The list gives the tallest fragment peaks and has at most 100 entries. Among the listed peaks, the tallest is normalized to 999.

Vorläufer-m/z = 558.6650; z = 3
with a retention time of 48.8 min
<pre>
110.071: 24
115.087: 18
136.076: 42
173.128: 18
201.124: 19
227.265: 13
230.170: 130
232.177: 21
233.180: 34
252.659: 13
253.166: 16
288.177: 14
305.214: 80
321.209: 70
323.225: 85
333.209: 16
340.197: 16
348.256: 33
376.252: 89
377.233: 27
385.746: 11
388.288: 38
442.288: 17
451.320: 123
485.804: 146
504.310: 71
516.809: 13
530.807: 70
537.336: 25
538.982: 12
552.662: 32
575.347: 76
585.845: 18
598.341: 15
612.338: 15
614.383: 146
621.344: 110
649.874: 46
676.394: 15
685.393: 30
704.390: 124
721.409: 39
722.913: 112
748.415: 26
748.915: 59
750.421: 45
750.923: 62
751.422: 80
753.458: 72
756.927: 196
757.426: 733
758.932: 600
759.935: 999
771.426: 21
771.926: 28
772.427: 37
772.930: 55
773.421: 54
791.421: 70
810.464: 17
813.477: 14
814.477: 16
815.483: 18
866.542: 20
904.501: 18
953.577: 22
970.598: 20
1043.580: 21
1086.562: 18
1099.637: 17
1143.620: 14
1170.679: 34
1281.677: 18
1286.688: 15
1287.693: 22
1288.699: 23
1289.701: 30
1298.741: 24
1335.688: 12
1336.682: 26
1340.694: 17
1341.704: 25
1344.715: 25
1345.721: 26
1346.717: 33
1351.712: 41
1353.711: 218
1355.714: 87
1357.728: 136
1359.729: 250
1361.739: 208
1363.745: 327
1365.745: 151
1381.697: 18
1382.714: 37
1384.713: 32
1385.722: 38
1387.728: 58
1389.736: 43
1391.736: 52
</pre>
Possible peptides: {"[+304.2071]-AQAESLRYK[+304.2071]": "almost certain, 99%"}
Mods: a TMTpro tag on the N-terminus and a TMTpro tag on K9
Elemental formula: C62[13C]14H126N16[15N]4O21
Mass error: -1.5 ppm
Protein: Small ribosomal subunit protein uS3 (RPS3, P23396)
Taxon: Homo sapiens
Cleavage: one end was not made by the enzyme
Order taken from the database: none
Assignments: 614.383 y2, 485.804 y5++, 704.390 b4, 451.320 y1, 376.252 b1, 305.214 tag ion, 575.347 b3, 753.458 y3-NH3, 504.310 b2, 791.421 b5, 530.807 b7++, 649.874 y8++, 136.076 immonium Y, 1170.679 y7, 348.256 a1, 552.662 precursor-H2O+++, 377.233 y3-NH3++, 1298.741 y8, 953.577 y5-NH3, 1043.580 b7-NH3, 866.542 y4-NH3, 970.598 y5, 585.845 y7++, 904.501 b6, 442.288 y4++, 1099.637 y6, 676.394 a4, 612.338 b8++, 385.746 y3++

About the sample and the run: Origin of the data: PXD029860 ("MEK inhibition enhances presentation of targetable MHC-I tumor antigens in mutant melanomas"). Biological source: Homo sapiens. Proteolysis was carried out with trypsin. The mass spectrometer used was Orbitrap Exploris 480, with HCD as the fragmentation method.